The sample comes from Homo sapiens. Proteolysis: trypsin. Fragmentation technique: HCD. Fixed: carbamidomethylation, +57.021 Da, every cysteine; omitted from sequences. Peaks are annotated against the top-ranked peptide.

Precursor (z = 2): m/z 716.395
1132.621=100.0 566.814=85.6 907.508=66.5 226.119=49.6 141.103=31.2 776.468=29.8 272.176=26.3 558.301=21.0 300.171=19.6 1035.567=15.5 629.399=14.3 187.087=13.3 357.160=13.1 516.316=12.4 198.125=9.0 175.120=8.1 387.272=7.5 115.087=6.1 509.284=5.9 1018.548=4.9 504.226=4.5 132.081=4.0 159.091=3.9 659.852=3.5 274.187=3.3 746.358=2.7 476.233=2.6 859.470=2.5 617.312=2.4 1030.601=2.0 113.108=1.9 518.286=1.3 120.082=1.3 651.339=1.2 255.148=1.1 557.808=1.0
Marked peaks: 175.12 is y1, 274.19 is y2, 387.27 is y3, 516.32 is y4, 629.40 is y5, 776.47 is y6, 907.51 is y7, 1035.57 is y8, 518.29 is y8^2, 1132.62 is y9, 566.81 is y9^2, 659.85 is y10^2, 300.17 is b2, 1018.55 is y8-17, 509.28 is y8-18^2, 557.81 is y9-18^2, 558.30 is y9-17^2, 651.34 is y10-17^2, 272.18 is a2, 198.13 is internal PQ-28, 226.12 is internal PQ, 357.16 is internal PQM, 504.23 is internal PQMF, 617.31 is internal PQMFI, 746.36 is internal PQMFIE, 120.08 is F immonium, 159.09 is W immonium
Top hit: LWPQMFIELVR
Confidence in the match: 99%
Could also be: none close
Theoretical neutral mass: 1430.7744 Da | Matched intensity: 89% | Bond coverage: 10 of 10 | Protein: Leucine-rich repeat-containing protein 49 (LRRC49, Q8IUZ0) | Taxon: Homo sapiens | Neutral mass: 1430.775 Da | Residues the ladder does not order: none